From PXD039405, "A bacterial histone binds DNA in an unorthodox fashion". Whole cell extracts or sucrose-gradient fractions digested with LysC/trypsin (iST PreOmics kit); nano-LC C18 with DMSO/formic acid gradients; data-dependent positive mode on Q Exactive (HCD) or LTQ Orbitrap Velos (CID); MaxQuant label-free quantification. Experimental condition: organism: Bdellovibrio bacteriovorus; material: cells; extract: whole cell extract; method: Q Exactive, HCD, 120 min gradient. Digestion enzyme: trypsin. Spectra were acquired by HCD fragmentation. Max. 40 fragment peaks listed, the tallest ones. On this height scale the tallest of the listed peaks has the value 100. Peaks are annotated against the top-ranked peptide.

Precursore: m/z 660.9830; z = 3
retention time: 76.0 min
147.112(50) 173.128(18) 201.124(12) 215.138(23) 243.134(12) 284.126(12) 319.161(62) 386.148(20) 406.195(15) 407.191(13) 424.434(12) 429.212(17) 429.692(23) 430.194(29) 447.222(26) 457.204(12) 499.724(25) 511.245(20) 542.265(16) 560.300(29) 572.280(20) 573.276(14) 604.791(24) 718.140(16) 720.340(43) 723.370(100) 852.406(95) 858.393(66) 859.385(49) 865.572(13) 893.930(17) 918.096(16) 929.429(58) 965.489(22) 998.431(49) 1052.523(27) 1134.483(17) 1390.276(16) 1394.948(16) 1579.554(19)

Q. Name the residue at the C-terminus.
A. Lysine, symbol K.

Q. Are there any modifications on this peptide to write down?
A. Yes, the peptide is modified: oxidation on M1.

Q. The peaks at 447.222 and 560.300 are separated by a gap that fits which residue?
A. They sit 113.078 apart, and that matches leucine or isoleucine (L/I) (residue mass 113.084).

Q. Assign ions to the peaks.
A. 147.112 = y1 +K, 319.161 = y3 +GD, 447.222 = y4 +Q, 560.300 = y5 +L, 723.370 = y6 +Y, 852.406 = y7 +E, 965.489 = y8 +L, 1052.523 = y9 +S, 386.148 = b3 +M[Oxidation]TH, 858.393 = b9, 429.692 = b9++, 929.429 = b10 +A, 429.212 = y4-H2O, 430.194 = y4-NH3, 998.431 = b11-H2O, 499.724 = b11-H2O++, 173.128 = int(IS-CO), 201.124 = int(IS), 215.138 = int(LE-CO), 243.134 = int(LE), 406.195 = int(LEY)

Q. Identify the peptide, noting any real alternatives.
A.
  M[Oxidation]THISTGGGASLEYLQGDK | 0.99